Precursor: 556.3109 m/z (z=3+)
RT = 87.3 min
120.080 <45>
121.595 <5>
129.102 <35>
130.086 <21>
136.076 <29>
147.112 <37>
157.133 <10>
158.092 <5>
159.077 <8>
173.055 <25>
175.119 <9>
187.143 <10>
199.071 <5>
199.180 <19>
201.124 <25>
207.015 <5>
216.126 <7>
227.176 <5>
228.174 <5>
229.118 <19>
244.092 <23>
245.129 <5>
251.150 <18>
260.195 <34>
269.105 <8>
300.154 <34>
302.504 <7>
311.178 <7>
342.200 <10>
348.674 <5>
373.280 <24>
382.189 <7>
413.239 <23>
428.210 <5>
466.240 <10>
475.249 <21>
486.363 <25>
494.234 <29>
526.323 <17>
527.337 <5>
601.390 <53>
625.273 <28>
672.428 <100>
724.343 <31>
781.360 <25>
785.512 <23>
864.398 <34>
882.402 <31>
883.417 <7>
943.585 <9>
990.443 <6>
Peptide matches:
- DGALHMVGTLADILLK (0.99)
Elemental formula: C74H127N19O22S; Explained intensity: 79%; Cleavages seen: 13 of 15; Precursor neutral mass: 1665.911 Da; Residues the ladder does not order: D1-G2, L4-H5
Assigned peaks: [(672.428, "y6"), (601.390, "y5"), (147.112, "y1"), (129.102, "y1-H2O"), (300.154, "internal LAD"), (864.398, "b9-H2O"), (260.195, "y2"), (724.343, "b7"), (882.402, "b9"), (494.234, "b5"), (625.273, "b6"), (486.363, "y4"), (781.360, "b8"), (201.124, "internal DI-CO"), (173.055, "b2"), (373.280, "y3"), (244.092, "b3"), (785.512, "y7"), (413.239, "internal LADI"), (130.086, "y1-NH3"), (229.118, "internal DI"), (199.180, "internal IL-CO"), (251.150, "internal LH"), (187.143, "y3++"), (342.200, "internal DIL"), (466.240, "a5"), (943.585, "y9"), (269.105, "internal HM"), (159.077, "internal GT"), (382.189, "internal LHM"), (227.176, "internal IL")]

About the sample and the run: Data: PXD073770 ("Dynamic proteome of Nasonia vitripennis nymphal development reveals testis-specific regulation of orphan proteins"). This sample is of Nasonia vitripennis origin. Peptides were generated by digestion with trypsin. Measurements were performed with Q Exactive HF as the instrument.